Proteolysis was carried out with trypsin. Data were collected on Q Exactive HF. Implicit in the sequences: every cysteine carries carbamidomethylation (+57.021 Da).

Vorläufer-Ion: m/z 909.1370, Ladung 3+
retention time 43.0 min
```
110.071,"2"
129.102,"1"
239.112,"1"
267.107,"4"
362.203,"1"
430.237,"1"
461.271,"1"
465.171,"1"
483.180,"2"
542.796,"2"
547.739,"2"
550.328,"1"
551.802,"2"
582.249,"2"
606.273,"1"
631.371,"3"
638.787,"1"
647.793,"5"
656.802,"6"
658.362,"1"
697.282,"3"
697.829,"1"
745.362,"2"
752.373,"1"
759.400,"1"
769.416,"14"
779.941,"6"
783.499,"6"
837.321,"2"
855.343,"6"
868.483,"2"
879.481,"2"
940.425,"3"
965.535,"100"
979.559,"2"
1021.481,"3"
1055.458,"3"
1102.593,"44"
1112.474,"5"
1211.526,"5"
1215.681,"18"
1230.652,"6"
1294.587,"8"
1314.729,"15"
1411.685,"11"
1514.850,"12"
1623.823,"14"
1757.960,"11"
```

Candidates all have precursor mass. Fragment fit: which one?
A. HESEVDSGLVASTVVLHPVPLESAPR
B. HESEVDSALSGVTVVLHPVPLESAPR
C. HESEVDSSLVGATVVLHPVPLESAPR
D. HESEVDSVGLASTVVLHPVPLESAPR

B
Count of matched b and y ions: 17 for A, 20 for B, 17 for C and 17 for D.

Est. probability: 0.99
Labelled peaks: 965.535 is y9; 1102.593 is y10; 1215.681 is y11; 1314.729 is y12; 1623.823 is b16; 769.416 is y7; 1514.850 is y14; 1757.960 is y17; 1294.587 is b13-H2O; 656.802 is b13++; 855.343 is b8; 647.793 is b13-H2O++; 1112.474 is b11; 267.107 is b2; 697.282 is b6; 1055.458 is b10; 551.802 is y10++; 837.321 is b8-H2O; 110.071 is imm(H); 582.249 is b5; 547.739 is b11-H2O++; 868.483 is y8; 483.180 is b4; 542.796 is y10-H2O++; 239.112 is a2; 606.273 is b12++; 465.171 is b4-H2O; 430.237 is y4